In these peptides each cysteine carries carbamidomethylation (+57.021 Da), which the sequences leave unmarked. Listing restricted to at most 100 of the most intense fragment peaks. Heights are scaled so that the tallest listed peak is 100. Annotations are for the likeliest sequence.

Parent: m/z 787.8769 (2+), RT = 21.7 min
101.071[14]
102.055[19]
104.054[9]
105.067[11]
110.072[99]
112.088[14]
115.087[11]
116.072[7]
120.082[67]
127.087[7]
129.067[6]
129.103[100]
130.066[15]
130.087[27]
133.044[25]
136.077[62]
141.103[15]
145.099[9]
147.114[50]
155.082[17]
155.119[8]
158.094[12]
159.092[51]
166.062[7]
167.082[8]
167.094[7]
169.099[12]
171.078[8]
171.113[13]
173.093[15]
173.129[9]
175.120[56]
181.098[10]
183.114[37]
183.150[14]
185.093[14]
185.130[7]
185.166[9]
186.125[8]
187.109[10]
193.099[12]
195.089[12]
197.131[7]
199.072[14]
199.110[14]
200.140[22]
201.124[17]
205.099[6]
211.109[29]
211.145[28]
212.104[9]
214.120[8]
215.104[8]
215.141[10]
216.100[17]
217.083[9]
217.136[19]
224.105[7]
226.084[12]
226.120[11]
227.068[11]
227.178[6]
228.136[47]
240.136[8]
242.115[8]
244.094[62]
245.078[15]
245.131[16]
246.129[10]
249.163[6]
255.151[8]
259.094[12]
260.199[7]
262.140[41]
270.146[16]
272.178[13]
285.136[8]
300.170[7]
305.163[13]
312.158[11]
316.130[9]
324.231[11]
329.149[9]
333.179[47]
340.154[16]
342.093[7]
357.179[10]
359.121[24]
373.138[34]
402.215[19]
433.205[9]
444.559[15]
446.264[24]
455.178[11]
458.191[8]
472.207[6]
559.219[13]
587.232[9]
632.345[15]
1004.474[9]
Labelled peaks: y1 +K at 147.114 | y2 +D at 262.140 | y3 +A at 333.179 | y4 +L at 446.264 | y5 +W at 632.345 | y8 +NEE at 1004.474 | b2 +LN at 228.136 | b3 +E at 357.179 | b4 +D at 472.207 | y1-H2O at 129.103 | y1-NH3 at 130.087 | b2-NH3 at 211.109 | b3-NH3 at 340.154 | b4-NH3 at 455.178 | a2 at 200.140 | internal DVN at 329.149 | internal NED at 359.121 | internal NEE at 373.138 | internal NEDV at 458.191 | internal NEEW at 559.219 | immonium E at 102.055 | immonium W at 159.092
Interpretation: LNEDVNEEWLADK
Match confidence: 0.99
PTMs: none; Molecular formula: C68H103N17O26; Monoisotopic mass: 1573.7260 Da; Error: +8.4 ppm; Bond coverage: 9 of 12; Neutral mass: 1573.739 Da; Order not fixed by the main ion series: L1-N2, N6-E8

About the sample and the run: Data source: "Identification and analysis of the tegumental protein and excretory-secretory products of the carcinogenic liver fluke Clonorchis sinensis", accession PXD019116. The study's record names Rattus norvegicus and Clonorchis sinensis. The sample: time: adult stage. The digestion used trypsin. Instrument for these spectra: LTQ Orbitrap Elite.